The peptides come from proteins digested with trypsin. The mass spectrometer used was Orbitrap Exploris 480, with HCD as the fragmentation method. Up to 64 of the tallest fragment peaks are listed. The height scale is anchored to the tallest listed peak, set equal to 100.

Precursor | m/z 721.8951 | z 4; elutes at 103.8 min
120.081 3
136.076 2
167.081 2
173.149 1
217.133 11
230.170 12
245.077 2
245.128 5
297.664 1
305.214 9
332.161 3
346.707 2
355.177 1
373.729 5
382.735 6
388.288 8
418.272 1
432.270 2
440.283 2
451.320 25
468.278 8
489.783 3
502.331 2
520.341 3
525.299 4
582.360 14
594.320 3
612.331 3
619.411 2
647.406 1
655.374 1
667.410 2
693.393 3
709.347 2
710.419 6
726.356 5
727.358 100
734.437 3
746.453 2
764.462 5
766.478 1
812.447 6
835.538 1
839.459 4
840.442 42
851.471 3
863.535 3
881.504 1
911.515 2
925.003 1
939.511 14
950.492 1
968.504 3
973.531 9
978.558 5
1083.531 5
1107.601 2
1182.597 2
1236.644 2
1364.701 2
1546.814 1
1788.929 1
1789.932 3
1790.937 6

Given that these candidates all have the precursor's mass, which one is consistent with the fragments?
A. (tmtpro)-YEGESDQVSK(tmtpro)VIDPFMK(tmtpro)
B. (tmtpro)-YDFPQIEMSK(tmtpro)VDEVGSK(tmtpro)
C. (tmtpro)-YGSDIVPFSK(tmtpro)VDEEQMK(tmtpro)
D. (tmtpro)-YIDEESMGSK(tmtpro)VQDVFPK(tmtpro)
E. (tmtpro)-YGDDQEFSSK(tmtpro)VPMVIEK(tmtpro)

Choice C, (tmtpro)-YGSDIVPFSK(tmtpro)VDEEQMK(tmtpro).

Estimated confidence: confident, 99%
Fragment assignments: 727.358 [b4] | 840.442 [b5] | 451.320 [y1] | 939.511 [b6] | 582.360 [y2] | 217.133 [int PF-CO] | 973.531 [y11++] | 305.214 [tag ion] | 468.278 [b1] | 710.419 [y3] | 812.447 [a5] | 978.558 [int PFSK(tmtpro)VD] | 245.128 [int PF] | 764.462 [int PFSK(tmtpro)] | 1083.531 [y6] | 839.459 [y4] | 525.299 [b2] | 120.081 [immonium F] | 734.437 [int SK(tmtpro)VD] | 851.471 [y9++] | 968.504 [y5] | 612.331 [b3] | 863.535 [int PFSK(tmtpro)V] | 594.320 [b3-H2O] | 693.393 [y3-NH3] | 520.341 [int SK(tmtpro)] | 332.161 [int PFS] | 136.076 [immonium Y] | 440.283 [a1] | 1182.597 [y7] | 619.411 [int SK(tmtpro)V] | 502.331 [int SK(tmtpro)-H2O] | 911.515 [a6] | 709.347 [b4-H2O] | 667.410 [int FSK(tmtpro)] | 245.077 [int DE] | 925.003 [y10++] | 950.492 [y5-H2O] | 766.478 [int FSK(tmtpro)V] | 647.406 [int K(tmtpro)VD]